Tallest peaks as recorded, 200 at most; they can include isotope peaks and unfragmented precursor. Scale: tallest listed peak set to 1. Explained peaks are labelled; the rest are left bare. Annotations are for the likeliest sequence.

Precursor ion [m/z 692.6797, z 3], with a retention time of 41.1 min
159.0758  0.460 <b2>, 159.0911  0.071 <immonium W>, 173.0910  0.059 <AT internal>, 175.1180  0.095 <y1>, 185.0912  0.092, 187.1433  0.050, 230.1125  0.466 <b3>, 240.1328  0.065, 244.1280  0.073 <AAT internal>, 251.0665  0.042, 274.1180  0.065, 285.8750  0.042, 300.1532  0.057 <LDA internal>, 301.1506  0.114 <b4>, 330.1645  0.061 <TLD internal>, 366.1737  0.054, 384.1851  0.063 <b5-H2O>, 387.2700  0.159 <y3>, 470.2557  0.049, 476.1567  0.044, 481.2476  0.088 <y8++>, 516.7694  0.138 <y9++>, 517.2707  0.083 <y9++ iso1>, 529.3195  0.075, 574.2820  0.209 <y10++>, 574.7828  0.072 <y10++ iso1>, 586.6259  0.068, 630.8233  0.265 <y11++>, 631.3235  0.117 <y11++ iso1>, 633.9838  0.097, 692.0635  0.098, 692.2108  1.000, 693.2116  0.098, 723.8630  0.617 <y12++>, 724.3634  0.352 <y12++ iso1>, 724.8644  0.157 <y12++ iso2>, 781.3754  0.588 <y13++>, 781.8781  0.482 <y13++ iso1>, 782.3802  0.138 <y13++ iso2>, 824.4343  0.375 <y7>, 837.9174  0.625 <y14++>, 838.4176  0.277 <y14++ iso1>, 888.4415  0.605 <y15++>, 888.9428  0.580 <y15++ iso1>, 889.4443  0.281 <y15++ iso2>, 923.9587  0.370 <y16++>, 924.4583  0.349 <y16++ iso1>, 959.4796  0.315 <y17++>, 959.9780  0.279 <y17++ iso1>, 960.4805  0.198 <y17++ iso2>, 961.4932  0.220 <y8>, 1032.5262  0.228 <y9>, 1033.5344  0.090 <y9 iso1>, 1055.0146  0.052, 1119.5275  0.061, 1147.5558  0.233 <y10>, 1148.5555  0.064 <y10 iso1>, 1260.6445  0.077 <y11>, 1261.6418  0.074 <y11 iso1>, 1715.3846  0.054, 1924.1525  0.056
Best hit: SAAATLDWLDAHGHQDLVR (confidence 99%)
PTMs: none | Calculated mass: 2075.0185 Da | Error: -0.6 ppm | Bonds covered: 13 of 18 | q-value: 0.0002 | Protein match: ATPases involved in chromosome partitioning (MSMEI_0949, I7G4I1) | Organism: Mycolicibacterium smegmatis

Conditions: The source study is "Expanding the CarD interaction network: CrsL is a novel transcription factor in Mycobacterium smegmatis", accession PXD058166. Sample: Mycolicibacterium smegmatis. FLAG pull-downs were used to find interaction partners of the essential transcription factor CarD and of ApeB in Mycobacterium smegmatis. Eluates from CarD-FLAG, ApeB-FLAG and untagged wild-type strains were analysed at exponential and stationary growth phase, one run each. Recorded for this sample: material: cells; genotype: CarD-FLAG; treatment: anhydrotetracycline induction; dose: 1 ng/mL anhydrotetracycline; time: stationary phase (24 h); medium: Middlebrook 7H9 with 0.2% glycerol and 0.05% Tween 80; extract: anti-FLAG immunoprecipitation eluate. The protease used was trypsin. The peptide ions were fragmented by HCD; the mass spectrometer was Orbitrap Fusion Lumos.